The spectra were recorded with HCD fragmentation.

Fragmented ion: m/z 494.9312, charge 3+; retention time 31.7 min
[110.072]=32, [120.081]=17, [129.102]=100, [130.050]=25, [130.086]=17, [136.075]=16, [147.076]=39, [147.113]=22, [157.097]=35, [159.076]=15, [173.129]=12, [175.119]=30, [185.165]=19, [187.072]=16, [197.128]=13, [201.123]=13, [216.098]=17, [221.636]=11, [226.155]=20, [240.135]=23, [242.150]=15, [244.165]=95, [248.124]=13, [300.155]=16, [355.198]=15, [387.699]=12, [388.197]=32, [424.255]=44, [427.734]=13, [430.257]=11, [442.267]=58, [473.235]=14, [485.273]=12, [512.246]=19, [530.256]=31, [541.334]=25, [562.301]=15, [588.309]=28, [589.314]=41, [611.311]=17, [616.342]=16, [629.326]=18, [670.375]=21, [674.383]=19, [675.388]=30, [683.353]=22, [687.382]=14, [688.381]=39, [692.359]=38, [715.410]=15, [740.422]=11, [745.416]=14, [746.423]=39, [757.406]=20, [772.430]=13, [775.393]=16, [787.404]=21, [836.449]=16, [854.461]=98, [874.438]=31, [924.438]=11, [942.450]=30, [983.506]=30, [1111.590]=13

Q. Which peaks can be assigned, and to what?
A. y1 +K 147.113, y2 +P 244.165, y4 +PT 442.267, y4++ 221.636, y5 +V 541.334, y6 +E 670.375, y7 +S 757.406, y8 +P 854.461, y8++ 427.734, y9 +E 983.506, y10 +K 1111.590, y13++ +GSQ 692.359, b2 +VG 157.097, b6 629.326, b9 +PSE 942.450, y1-NH3 130.086, y2-H2O 226.155, y4-H2O 424.255, y8-H2O 836.449, y13-H2O++ 683.353, b6-H2O 611.311, b9-H2O 924.438, a2 129.102, int(VP) 197.128, int(SQ) 216.098, int(KEP) 355.198, int(SQKE) 473.235

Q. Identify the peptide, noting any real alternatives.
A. VGSQKEPSEVPTPK
ID confidence: 99%

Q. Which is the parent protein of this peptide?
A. High mobility group protein HMG-I/HMG-Y (HMGA1, P17096), residues 42 to 55.